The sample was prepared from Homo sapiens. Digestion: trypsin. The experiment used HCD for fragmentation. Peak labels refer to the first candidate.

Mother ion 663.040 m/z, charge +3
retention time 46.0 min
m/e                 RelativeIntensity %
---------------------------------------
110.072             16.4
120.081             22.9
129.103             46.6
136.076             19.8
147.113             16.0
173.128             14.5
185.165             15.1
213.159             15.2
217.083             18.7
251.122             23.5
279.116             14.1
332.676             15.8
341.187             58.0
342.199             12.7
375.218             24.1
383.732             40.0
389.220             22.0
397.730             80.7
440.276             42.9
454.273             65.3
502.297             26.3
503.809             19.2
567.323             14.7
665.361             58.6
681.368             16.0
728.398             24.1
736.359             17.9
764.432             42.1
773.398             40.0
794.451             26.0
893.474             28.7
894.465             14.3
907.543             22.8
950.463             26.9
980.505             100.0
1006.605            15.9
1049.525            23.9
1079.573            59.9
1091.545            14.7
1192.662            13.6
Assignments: {"147.113": "y1+", "502.297": "y4+", "665.361": "y5+", "764.432": "y6+", "893.474": "y7+", "980.505": "y8+", "1079.573": "y9+", "1192.662": "y10+", "567.323": "b5+", "681.368": "b6+", "341.187": "b6++", "794.451": "b7+", "397.730": "b7++", "907.543": "b8+", "454.273": "b8++", "1006.605": "b9+", "503.809": "b9++", "129.103": "y1-H2O+", "332.676": "b6-NH3++", "389.220": "b7-NH3++", "185.165": "int. LV-CO", "213.159": "int. LV", "217.083": "int. SE", "110.072": "immonium H", "136.076": "immonium Y"}
ID: KTLSHNLLVSEVYNQLK isolated at M+1 (fairly high, 90%)
Monoisotopic mass: 1985.0946 Da | Protein: Cullin-4B (CUL4B, Q13620) | Residues: 862-878 | Observed mass: 1986.098 Da (M+1 peak) | Stretches of unproven order: K1-H5, N14-L16